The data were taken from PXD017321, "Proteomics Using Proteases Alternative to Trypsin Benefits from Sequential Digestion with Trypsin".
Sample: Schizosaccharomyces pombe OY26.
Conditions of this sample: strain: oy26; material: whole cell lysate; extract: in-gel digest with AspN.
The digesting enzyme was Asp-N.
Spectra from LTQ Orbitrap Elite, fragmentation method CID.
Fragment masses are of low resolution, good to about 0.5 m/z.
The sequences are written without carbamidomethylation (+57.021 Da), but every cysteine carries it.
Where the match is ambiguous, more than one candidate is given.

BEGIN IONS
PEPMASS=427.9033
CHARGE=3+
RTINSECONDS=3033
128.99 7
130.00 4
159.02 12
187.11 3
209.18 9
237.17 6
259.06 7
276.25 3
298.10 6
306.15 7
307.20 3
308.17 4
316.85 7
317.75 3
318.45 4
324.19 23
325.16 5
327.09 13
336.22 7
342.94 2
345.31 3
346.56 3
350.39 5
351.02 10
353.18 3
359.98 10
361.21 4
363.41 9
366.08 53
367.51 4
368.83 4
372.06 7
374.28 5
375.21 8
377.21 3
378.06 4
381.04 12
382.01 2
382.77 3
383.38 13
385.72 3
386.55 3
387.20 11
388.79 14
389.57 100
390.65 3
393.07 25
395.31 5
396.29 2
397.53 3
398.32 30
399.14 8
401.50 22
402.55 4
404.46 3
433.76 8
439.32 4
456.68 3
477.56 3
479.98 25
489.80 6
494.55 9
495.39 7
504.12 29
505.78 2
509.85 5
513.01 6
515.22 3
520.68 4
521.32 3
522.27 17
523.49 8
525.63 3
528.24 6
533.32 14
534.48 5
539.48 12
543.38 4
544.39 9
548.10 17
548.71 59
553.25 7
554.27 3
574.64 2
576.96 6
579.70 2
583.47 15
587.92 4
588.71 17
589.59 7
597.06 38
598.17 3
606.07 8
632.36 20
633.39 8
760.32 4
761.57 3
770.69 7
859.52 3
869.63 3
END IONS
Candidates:
1) DAHVVKVKEWA | near certain
PTMs: none
Theoretical neutral mass: 1280.6877 Da
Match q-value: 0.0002
From protein: Putative proline--tRNA ligase C19C7.06 (prs1, O60155)
Residues: 617-627
Taxon: Schizosaccharomyces pombe
Stretches of unproven order: K8-E9
Ions assigned:
389.57	y10³⁺
548.71	y9²⁺
366.08	y9³⁺
597.06	b10²⁺
504.12	b9²⁺
479.98	y8²⁺
324.19	b3
632.36	y5
522.27	b5
533.32	y4
539.48	y9-H2O²⁺
381.04	y6²⁺
387.20	y3-H2O
375.21	b7²⁺
633.39	y5 13C
534.48	y4 13C
187.11	b2
276.25	y2